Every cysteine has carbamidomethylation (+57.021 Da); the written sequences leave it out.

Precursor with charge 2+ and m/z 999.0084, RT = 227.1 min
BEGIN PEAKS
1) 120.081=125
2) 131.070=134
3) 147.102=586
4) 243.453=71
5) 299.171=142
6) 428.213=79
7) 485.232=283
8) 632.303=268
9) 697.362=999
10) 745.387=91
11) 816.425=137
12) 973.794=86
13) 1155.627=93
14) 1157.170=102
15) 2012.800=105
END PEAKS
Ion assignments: 120.081 is imm. F | 299.171 is b3 | 428.213 is b4 | 485.232 is b5 | 632.303 is b6 | 697.362 is y6 | 745.387 is b7 | 816.425 is b8
Rank 1: [Carbamyl]-AALEGFLAALQGDPPQAER, 40% / something else, 60%
Observed mass: 1996.002 Da

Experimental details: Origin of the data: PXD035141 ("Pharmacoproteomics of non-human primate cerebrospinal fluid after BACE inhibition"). Source species: Macaca mulatta. Proteins were cut into peptides with trypsin. Note that the data were acquired on Q Exactive with HCD fragmentation.